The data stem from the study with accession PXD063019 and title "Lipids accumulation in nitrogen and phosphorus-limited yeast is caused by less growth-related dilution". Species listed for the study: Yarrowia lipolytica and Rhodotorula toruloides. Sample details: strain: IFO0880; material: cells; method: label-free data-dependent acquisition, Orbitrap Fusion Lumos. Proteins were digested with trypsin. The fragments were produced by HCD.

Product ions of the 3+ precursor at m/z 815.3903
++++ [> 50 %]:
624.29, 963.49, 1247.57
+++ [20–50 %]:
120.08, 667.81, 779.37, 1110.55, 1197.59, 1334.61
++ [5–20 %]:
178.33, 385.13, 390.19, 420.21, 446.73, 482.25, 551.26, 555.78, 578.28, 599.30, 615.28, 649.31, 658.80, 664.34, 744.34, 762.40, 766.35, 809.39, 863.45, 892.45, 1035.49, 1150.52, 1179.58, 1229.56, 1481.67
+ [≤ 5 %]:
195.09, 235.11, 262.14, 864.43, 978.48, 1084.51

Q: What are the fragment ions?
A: 1247.57 -> y13; 624.29 -> y13²⁺; 963.49 -> b10; 779.37 -> b8; 667.81 -> y14²⁺; 1334.61 -> y14; 120.08 -> F immonium; 1197.59 -> b12; 1110.55 -> b11; 892.45 -> b9; 482.25 -> b10²⁺; 446.73 -> b9²⁺; 1035.49 -> y11; 863.45 -> y9; 1150.52 -> y12; 1481.67 -> y15; 649.31 -> y7; 578.28 -> y6; 809.39 -> precursor-H2O³⁺; 390.19 -> b8²⁺; 420.21 -> y4; 615.28 -> y13-H2O²⁺; 551.26 -> b6; 664.34 -> b7; 762.40 -> y8; 1179.58 -> b12-H2O; 555.78 -> b11²⁺; 599.30 -> b12²⁺; 385.13 -> internal-PDGD; 658.80 -> y14-H2O²⁺; 1229.56 -> y13-H2O; 978.48 -> y10; 235.11 -> internal-FS; 262.14 -> y2; 195.09 -> b2

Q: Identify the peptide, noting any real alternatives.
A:
1. GHGAEVLDLAFSPDGDTLASASADK (prob. 0.99)

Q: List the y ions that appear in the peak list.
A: y2, y4, y6, y7, y8, y9, y10, y11, y12, y13, y14 and y15.

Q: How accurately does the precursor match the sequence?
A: The error is -0.5 ppm relative to the theoretical m/z of 815.3907.

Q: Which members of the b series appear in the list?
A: b2, b6, b7, b8, b9, b10, b11 and b12.

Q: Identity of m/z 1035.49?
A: The peak at m/z 1035.49 is assigned to y11, which represents the last 11 residues (GDTLASASADK), charge 1+.